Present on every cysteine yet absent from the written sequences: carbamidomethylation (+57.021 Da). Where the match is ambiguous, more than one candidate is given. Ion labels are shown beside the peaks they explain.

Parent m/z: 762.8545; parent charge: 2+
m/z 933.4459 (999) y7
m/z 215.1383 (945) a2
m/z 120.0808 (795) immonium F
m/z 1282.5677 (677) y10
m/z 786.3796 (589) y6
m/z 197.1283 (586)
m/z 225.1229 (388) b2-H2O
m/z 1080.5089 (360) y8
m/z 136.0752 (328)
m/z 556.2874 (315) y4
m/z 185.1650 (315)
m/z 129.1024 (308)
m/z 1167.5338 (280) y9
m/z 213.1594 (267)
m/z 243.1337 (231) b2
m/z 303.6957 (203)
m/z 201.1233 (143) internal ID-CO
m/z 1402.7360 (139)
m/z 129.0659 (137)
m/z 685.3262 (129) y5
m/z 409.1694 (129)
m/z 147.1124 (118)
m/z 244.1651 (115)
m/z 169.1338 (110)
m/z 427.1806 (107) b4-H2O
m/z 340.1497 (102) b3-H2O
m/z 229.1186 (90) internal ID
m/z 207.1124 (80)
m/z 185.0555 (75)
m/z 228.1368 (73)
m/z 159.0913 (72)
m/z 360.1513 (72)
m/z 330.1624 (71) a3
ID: EIDSFFTEFFSR, probability 99%
Modified residues: none | Backbone bonds with an ion: 7 of 11 | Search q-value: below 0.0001 | From protein: Nuclear transport factor 2 family protein (IGS65_002135, A0AAX1K3D9) | Taxon: Streptococcus mutans | Measured neutral mass: 1523.694 Da

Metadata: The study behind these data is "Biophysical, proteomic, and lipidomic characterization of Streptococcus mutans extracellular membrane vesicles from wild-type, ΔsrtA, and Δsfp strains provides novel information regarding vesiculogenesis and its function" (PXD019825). The analysed material came from Streptococcus mutans serotype C. Experimental condition: material: cytoplasmic membrane; medium: Terleckyj defined medium; genotype: srtA deletion. Cleaved with trypsin. Instrument for these spectra: Q Exactive HF.